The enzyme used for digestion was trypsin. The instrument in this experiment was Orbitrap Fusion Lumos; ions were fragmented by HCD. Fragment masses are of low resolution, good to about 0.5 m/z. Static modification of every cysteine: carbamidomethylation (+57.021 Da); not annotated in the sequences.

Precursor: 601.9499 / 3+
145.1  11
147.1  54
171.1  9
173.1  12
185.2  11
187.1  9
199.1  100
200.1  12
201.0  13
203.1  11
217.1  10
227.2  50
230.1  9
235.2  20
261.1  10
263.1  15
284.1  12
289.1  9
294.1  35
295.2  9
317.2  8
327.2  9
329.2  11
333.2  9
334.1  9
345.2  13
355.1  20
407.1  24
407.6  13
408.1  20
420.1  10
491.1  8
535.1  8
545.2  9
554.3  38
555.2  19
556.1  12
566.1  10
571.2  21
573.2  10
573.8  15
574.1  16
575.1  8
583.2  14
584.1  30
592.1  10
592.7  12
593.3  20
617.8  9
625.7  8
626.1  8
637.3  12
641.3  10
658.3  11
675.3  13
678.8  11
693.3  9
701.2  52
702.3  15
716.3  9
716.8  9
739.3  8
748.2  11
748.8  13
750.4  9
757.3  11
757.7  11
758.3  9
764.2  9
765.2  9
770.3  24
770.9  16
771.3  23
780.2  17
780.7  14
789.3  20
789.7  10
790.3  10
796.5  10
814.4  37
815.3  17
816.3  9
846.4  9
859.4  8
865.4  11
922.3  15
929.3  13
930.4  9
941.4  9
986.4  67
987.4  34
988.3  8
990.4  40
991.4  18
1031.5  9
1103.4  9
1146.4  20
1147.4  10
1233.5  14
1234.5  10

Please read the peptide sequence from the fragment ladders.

The precursor ion (m/z 601.9499, charge 3+) has a neutral mass of 1802.828 Da.

Series: y; read from: C-terminus; start: water plus a proton (19.018):
y1 147.1: +128.1 = K/Q
y2 294.1: +147.0 = a gap consistent with F, or M(+15.99)
y3 407.1: +113.0 = L/I
y4 554.3: +147.2 = F
y5 701.2: +146.9 = a gap consistent with F, or M(+15.99)
y6 814.4: +113.2 = L/I
y7 929.3: +114.9 = D
y8 986.4: +57.1 = G
y9 1146.4: +160.0 = C(+57.02)
y10 1233.5: +87.1 = S
Step from the final y ion to the whole peptide (MH+): 570.3 = an unresolved gap

Stepping through the b ions from the N-terminus, beginning from a proton (1.007):
b2 227.2: +226.2 = a gap, perhaps E + P, or L/I + L/I
b3 284.1: +56.9 = G
b4 355.1: +71.0 = A
b6 571.2: +216.1 = a gap, perhaps D + T, or E + S
b7 658.3: +87.1 = S
b? 990.4: +332.1 = an unresolved gap
b? 1103.4: +113.0 = L/I

Result: (226.2 Da)GA(216.1 Da)SCGDL(146.9 Da)FL(147.0 Da)(K/Q), incomplete where a mass is shown. Each L may be isoleucine.

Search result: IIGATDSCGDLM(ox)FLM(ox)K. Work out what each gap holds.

226.2 = II (calculated 226.168)
216.1 = TD (calculated 216.075)
146.9 = M(ox) (calculated 147.035)
147.0 = M(ox) (calculated 147.035)
Total: 1802.825 Da calculated, 1802.828 Da from the precursor.

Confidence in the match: 99%
Fragment ions:
ion	m/z
y1+	147.1
y2+	294.1
y3+	407.1
y4+	554.3
y5+	701.2
y6+	814.4
y7+	929.3
y8+	986.4
y9+	1146.4
y9++	573.8
y10+	1233.5
y14++	789.3
b2+	227.2
b3+	284.1
b4+	355.1
b6+	571.2
b7+	658.3
b10+	990.4
b11+	1103.4
b12++	625.7
a2+	199.1
a4+	327.2
y5+ 13C	702.3
y6+ 13C	815.3
y7+ 13C	930.4
y8+ 13C	987.4
b10+ 13C	991.4
y9+ 13C	1147.4
y10+ 13C	1234.5